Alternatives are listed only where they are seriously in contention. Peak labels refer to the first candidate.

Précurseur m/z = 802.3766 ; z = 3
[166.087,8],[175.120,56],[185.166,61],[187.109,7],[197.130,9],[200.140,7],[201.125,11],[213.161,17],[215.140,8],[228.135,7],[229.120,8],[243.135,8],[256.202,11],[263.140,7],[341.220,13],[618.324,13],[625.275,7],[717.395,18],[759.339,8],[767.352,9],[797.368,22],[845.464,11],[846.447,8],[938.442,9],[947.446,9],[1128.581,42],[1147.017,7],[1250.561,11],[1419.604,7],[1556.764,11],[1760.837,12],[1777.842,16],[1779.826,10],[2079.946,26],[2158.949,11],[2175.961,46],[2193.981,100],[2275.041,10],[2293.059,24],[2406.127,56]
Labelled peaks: none made
Best hit: unidentified
Observed mass: 2404.108 Da

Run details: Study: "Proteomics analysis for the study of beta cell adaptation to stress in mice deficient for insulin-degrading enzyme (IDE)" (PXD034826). The origin of the sample is Mus musculus. The protease used was trypsin. What were the spectra measured on? timsTOF. Where isotope peaks gave a fragment's charge, it was converted to its singly charged m/z.